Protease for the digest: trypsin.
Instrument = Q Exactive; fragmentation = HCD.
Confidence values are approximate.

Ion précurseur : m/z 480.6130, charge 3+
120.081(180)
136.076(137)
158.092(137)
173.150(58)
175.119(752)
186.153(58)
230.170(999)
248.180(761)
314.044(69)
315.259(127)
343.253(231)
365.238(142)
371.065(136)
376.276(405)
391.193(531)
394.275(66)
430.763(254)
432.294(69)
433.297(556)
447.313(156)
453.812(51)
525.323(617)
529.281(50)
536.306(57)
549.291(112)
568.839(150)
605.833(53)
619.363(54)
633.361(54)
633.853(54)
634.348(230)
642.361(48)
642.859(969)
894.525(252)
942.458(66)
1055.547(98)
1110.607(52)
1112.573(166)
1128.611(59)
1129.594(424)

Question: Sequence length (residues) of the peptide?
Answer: It contains 8 residues.

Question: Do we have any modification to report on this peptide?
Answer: Yes; a TMT 6/10/11-plex tag on the N-terminus and a TMT 6/10/11-plex tag on K3.

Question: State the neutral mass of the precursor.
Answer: Neutral mass = 3 × (m/z − 1.00728) = 1438.817 Da.

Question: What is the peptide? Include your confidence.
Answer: [TMT6plex]-LSK[TMT6plex]FDSER
Est. probability: 0.98

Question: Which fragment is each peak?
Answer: 120.081 [F immonium]; 158.092 [y1-NH3]; 175.119 [y1]; 230.170 [cleaved tag]; 315.259 [a1]; 343.253 [b1]; 391.193 [y3]; 394.275 [b3++]; 525.323 [b5++]; 549.291 [y7++]; 568.839 [b6++]; 633.361 [b7++]

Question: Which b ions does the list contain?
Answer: b1, b3, b5, b6 and b7.